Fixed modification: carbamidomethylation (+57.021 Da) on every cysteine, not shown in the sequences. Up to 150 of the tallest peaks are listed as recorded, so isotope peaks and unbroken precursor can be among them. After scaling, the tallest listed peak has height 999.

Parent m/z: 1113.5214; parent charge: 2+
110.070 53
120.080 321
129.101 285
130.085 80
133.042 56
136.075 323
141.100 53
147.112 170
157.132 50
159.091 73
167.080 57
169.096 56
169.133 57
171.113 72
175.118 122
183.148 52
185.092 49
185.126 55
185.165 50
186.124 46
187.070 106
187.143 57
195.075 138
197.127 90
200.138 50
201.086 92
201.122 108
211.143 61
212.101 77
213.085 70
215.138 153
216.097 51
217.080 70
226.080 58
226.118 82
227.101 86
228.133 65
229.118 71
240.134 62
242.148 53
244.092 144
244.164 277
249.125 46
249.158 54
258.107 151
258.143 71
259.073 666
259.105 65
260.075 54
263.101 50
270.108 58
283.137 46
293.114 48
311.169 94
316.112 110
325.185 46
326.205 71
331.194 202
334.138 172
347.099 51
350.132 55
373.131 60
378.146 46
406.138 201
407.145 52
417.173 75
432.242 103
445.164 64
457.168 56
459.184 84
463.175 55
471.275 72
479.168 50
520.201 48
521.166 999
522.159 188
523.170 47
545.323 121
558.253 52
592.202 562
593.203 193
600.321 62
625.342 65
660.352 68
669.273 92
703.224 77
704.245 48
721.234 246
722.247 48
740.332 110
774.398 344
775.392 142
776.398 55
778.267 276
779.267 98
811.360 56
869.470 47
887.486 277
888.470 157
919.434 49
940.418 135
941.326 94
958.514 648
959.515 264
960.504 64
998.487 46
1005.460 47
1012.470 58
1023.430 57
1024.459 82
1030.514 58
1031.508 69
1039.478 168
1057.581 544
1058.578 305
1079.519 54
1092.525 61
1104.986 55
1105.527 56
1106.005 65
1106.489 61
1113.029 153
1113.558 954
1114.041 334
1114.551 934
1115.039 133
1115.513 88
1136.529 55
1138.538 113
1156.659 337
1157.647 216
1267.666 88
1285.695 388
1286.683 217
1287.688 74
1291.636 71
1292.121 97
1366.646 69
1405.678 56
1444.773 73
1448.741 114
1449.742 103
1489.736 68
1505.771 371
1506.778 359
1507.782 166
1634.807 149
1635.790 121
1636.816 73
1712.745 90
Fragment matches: 147.11 is y1+ +K, 244.16 is y2+ +P, 331.19 is y3+ +S, 432.24 is y4+ +T, 545.32 is y5+ +L, 660.35 is y6+ +D, 774.40 is y7+ +N, 887.49 is y8+ +I, 958.51 is y9+ +A, 1057.58 is y10+ +V, 1156.66 is y11+ +V, 1285.70 is y12+ +E, 1448.74 is y13+ +Y, 1505.77 is y14+ +G, 1634.81 is y15+ +E, 259.07 is b2+ +[-17.0265]-QM[+15.9949], 406.14 is b3+ +F, 521.17 is b4+ +D, 592.20 is b5+ +A, 721.23 is b6+ +E, 778.27 is b7+ +G, 941.33 is b8+ +Y, 129.10 is y1-H2O+, 130.09 is y1-NH3+, 869.47 is y8-H2O+, 1267.67 is y12-H2O+, 195.08 is b2-CH4SO+, 457.17 is b4-CH4SO+, 703.22 is b6-H2O+, 378.15 is a3+, 1104.99 is precursor-NH3++, 157.13 is internal-AI-CO, 167.08 is internal-SP-H2O, 171.11 is internal-VA, 185.09 is internal-SP, 185.13 is internal-AI, 187.07 is internal-DA, 187.14 is internal-LT-CO, 197.13 is internal-LT-H2O, 200.14 is internal-IN-CO, 201.09 is internal-AE, 201.12 is internal-EV-CO, 215.14 is internal-LT, 228.13 is internal-IN, 229.12 is internal-EV, 258.11 is internal-AEG, 263.10 is internal-FD, 293.11 is internal-YE, 316.11 is internal-DAE, 334.14 is internal-FDA, 350.13 is internal-EGY, 373.13 is internal-DAEG, 120.08 is imm F, 136.08 is imm Y, 260.08 is b2+ M+1, 407.15 is b3+ M+1, 593.20 is b5+ M+1, 779.27 is b7+ M+1, 959.52 is y9+ M+1, 1058.58 is y10+ M+1, 1449.74 is y13+ M+1, 1506.78 is y14+ M+1, 1507.78 is y14+ M+2
Proposed sequence: [-17.0265]-QM[+15.9949]FDAEGYEVVAINDLTSPK (99%)
Formula: C98H148N22O35S
Precursor mass error: +3.8 ppm
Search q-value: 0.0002
Measured neutral mass: 2225.028 Da
Order taken from the database: Q1-M2

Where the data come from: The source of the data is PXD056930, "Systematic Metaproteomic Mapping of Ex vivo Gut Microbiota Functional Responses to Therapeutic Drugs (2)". Conditions of this sample: organism: human gut metagenome; material: feces (ex vivo cultured gut microbiota). The digest was prepared with trypsin. For these measurements the instrument was Orbitrap Exploris 480 and fragmentation was done by HCD.